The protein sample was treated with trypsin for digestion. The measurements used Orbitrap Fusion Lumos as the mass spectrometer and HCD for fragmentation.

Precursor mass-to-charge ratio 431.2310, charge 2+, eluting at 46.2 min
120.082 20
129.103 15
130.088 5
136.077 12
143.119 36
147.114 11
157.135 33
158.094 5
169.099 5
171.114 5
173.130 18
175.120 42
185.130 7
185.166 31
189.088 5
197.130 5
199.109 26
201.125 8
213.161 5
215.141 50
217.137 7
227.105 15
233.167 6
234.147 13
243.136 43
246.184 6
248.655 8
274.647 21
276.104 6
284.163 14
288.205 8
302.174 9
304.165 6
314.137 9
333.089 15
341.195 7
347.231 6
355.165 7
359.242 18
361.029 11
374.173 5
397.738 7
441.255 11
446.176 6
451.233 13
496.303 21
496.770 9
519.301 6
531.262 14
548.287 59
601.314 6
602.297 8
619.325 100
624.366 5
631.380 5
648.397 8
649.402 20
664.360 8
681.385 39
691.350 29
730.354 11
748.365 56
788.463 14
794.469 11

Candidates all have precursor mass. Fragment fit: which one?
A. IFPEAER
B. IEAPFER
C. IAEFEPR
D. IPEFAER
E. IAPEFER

It's B: IEAPFER. The b and y ions that match come to 3 for A, 8 for B, 5 for C, 3 for D and 5 for E.

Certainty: 99%
Peak annotations: Imm-F at 120.082 | y1-NH3 at 158.094 | internal-AP at 169.099 | y1 at 175.120 | a2 at 215.141 | b2 at 243.136 | y4^2 at 274.647 | y2 at 304.165 | internal-PFE at 374.173 | y3 at 451.233 | y4-NH3 at 531.262 | y4 at 548.287 | y5-H2O at 601.314 | y5-NH3 at 602.297 | y5 at 619.325 | y6-H2O at 730.354 | y6 at 748.365